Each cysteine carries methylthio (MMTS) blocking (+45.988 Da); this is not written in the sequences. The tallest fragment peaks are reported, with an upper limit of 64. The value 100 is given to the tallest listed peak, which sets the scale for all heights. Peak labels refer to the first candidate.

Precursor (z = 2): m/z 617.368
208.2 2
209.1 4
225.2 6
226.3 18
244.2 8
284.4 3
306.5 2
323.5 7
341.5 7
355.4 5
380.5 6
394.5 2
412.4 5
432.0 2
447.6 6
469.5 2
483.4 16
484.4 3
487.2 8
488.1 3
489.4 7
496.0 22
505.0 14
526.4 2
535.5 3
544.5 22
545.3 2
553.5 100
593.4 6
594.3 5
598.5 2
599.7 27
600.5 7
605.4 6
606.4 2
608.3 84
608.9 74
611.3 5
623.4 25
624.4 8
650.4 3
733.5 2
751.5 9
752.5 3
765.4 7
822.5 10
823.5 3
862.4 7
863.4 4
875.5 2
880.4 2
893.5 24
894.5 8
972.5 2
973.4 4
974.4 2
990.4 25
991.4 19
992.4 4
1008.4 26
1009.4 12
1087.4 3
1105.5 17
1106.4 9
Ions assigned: 244.2 (y2 +PK); 526.4 (y5 +GPK); 623.4 (y6 +P); 751.5 (y7 +K); 822.5 (y8 +A); 893.5 (y9 +A); 1008.4 (y10 +D); 505.0 (y10²⁺); 1105.5 (y11 +P); 553.5 (y11²⁺); 226.3 (b2 +KP); 483.4 (b5 +DAA); 611.3 (b6 +K); 765.4 (b8 +PG); 862.4 (b9 +P); 990.4 (b10 +K); 733.5 (y7-H2O); 875.5 (y9-H2O); 208.2 (b2-H2O); 209.1 (b2-NH3); 593.4 (b6-H2O); 972.5 (b10-H2O); 973.4 (b10-NH3); 496.0 (b10²⁺ or y10-H2O²⁺); 544.5 (b11²⁺ or y11-H2O²⁺); 608.3 (prec-H2O²⁺); 484.4 (b5 13C); 624.4 (y6 13C); 752.5 (y7 13C); 823.5 (y8 13C); 863.4 (b9 13C); 894.5 (y9 13C); 974.4 (b10-NH3 13C); 991.4 (b10 13C); 1009.4 (y10 13C); 1106.4 (y11 13C)
Putative IDs:
1. KPDAAKPGPKPK, probability 99%
Formula: C56H96N16O15; Backbone bonds with an ion: 10 of 11; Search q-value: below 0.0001; Taxon: Bemisia tabaci; Stretches of unproven order: P11-K12

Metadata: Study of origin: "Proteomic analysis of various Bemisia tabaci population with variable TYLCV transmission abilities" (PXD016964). Species of origin: Bemisia tabaci. Conditions of this sample: material: whole adult insects; medium: cotton seedlings. Proteolytic enzyme: trypsin. Measured on LTQ Orbitrap Velos. Low-resolution MS/MS; allow 0.5 m/z on fragment masses.